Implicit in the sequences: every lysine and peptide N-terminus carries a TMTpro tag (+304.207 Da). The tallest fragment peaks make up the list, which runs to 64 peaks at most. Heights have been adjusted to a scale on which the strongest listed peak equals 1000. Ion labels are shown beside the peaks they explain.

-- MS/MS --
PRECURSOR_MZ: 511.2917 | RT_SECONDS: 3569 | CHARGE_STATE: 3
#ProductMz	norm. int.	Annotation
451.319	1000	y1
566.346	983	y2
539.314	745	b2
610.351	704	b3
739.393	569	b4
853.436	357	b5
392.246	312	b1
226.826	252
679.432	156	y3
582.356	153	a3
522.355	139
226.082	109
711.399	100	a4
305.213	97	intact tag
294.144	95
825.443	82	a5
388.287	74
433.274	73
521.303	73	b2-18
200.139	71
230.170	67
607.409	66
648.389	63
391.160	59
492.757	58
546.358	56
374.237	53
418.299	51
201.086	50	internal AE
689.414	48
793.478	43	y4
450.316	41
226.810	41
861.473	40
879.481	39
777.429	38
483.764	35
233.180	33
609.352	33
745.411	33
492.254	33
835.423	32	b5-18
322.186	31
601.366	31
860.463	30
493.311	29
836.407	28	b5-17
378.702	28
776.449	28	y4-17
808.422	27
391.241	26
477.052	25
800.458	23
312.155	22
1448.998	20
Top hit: SFAENLDK (99%)
Modifications: only the fixed ones
Precursor error: -0.4 ppm
Bonds covered: 7 of 7
Protein: Protein-glutamate methylesterase/protein-glutamine glutaminase (cheB, P62635)
Position in protein: 205-212
Residues the ladder does not order: none

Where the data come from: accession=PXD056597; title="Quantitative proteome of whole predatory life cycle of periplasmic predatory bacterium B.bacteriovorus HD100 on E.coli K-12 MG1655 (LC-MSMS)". The sample under study is from Bdellovibrio bacteriovorus HD100. Recorded for this sample: strain: HD100 and K-12 MG1655; material: cell pellet; genotype: wild type; medium: Ca/HEPES buffer. For digestion, trypsin was used. Spectra from Orbitrap Fusion Lumos.